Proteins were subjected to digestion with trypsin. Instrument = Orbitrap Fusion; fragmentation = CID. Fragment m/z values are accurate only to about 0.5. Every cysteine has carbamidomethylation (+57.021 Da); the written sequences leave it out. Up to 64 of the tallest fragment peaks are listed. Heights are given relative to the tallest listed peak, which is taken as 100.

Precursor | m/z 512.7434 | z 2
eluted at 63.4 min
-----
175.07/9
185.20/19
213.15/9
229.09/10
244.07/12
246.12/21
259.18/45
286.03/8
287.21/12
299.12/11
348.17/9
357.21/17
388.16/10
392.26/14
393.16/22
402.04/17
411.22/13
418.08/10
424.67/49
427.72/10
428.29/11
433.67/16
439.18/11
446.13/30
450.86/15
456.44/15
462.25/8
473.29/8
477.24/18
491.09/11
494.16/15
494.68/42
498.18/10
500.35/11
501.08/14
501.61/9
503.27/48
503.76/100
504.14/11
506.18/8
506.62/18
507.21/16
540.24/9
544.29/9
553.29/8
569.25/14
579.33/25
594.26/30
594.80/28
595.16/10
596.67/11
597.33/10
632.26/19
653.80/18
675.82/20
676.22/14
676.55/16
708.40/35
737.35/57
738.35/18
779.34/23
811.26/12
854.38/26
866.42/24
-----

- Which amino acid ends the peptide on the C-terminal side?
  Arginine, R.

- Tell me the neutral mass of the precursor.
  1023.472 Da, where the mass equals 2 times (m/z − 1.00728).

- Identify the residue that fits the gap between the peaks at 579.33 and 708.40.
  The distance between the peaks is 129.07, which fits the residue mass of glutamate (E), 129.04.

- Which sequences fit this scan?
  ASSAEWFAR [almost certain]

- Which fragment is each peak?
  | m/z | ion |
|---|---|
| 175.07 | y1 |
| 393.16 | y3 |
| 579.33 | y4 |
| 708.40 | y5 |
| 866.42 | y7 |
| 433.67 | y7^2 |
| 477.24 | y8^2 |
| 446.13 | b5 |
| 632.26 | b6 |
| 424.67 | y7-H2O^2 |
| 299.12 | b4-H2O |
| 229.09 | y2-NH3 or b3-NH3 |
| 246.12 | b3 or y2 |
| 779.34 | y6 or b7 |
| 503.76 | parent-H2O^2 |

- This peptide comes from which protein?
  TLDc domain-containing protein (AB1Y20_023587, A0AB34JEP7), residues 173 to 181.

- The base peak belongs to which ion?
  m/z 503.76: parent-H2O^2, the whole peptide after loss of water.

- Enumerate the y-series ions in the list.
  y1, y3, y4, y5, y7 and y8.